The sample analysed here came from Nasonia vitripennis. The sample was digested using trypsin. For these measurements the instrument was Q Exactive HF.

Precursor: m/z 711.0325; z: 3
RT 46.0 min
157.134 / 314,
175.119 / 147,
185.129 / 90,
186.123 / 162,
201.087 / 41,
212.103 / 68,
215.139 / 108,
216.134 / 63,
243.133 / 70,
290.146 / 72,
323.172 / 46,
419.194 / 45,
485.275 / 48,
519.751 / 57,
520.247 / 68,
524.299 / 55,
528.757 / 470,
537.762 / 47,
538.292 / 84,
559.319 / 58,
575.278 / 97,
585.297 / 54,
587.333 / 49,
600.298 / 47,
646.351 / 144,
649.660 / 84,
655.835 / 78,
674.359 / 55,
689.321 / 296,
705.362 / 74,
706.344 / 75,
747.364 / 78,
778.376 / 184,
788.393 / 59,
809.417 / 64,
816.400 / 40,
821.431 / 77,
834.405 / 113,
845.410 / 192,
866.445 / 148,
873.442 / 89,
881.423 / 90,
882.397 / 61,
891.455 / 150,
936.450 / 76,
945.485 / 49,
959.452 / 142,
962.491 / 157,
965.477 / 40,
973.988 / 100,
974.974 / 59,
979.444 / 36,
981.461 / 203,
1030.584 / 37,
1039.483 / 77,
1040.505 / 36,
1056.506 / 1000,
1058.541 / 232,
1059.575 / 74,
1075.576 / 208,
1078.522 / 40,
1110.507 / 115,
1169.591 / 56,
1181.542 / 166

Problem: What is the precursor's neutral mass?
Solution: First m/z − 1.00728, then × 3: 2130.076 Da.

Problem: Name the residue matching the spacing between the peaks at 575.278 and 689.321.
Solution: A residue mass of 114.043, that of asparagine (N), matches the observed gap of 114.043.

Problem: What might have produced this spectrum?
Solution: AIGKDDFSKIPNGVNGVEDR
How sure: 99%

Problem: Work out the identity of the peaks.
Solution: 175.119 y(1), 290.146 y(2), 575.278 y(5), 689.321 y(6), 788.393 y(7), 845.410 y(8), 959.452 y(9), 1056.506 y(10), 528.757 y(10)^2, 1169.591 y(11), 585.297 y(11)^2, 881.423 y(16)^2, 973.988 y(18)^2, 649.660 y(18)^3, 185.129 b(2), 485.275 b(5), 600.298 b(6), 747.364 b(7), 834.405 b(8), 962.491 b(9), 1075.576 b(10), 538.292 b(10)^2, 1039.483 y(10)-NH3, 519.751 y(10)-H2O^2, 520.247 y(10)-NH3^2, 965.477 y(18)-NH3^2, 1058.541 b(10)-NH3, 157.134 a(2), 186.123 int GK, 212.103 int PN, 216.134 int SK